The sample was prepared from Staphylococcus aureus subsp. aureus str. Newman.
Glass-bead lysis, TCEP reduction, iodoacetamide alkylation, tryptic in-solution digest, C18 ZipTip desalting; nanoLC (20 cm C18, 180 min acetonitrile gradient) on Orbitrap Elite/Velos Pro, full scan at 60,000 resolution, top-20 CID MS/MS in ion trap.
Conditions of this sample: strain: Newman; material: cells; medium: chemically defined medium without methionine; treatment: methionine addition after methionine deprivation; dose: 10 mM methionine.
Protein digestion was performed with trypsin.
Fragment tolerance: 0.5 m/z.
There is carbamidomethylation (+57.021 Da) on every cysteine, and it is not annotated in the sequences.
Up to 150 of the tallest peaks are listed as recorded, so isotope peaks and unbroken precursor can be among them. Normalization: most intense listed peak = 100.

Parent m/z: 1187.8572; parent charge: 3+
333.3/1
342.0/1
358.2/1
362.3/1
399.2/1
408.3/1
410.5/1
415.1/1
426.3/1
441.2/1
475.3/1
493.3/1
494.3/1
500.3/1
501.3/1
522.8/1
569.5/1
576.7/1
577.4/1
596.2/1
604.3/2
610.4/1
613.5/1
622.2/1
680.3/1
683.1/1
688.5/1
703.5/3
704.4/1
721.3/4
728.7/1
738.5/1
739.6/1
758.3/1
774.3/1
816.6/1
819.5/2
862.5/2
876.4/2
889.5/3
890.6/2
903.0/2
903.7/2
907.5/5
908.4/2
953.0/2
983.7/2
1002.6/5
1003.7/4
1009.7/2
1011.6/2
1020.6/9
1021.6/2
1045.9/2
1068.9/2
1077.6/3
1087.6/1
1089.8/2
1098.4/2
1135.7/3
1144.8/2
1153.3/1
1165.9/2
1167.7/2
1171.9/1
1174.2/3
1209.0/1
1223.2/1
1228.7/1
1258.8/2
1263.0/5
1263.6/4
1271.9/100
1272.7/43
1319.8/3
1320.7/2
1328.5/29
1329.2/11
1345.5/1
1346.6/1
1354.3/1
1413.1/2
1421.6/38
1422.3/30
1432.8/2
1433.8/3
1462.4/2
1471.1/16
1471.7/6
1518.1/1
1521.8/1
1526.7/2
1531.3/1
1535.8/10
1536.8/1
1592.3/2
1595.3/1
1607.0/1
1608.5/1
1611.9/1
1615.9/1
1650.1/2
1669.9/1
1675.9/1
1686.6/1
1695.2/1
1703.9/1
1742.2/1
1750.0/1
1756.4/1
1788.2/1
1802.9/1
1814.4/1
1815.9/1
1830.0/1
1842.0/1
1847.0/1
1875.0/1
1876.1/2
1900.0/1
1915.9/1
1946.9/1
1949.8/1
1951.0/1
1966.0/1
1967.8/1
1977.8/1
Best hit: TYDLEVWLPSYNDYKEISSCSNCTDFQAR, probability 0.45; TYDIEVWLPSYNDYKEISSCSNCTDFQAR, probability 0.45
Mass alone cannot separate the I and L versions.
Assigned peaks for the first candidate: y21^2+ = 1271.9; y23^2+ = 1421.6; y11-17 or y22^2+ = 1328.5; y24^2+ = 1471.1; b8 = 1020.6; b7 = 907.5; b8-18 = 1002.6; b8-18 isotope = 1003.7; b6 = 721.3; b7-18 = 889.5; b6-18 = 703.5; b7 isotope = 908.4; y12 = 1432.8; y8 = 1011.6; b7-18 isotope = 890.6; b23^2+ = 1413.1; y9 = 1098.4; b8 isotope = 1021.6; b6-18 isotope = 704.4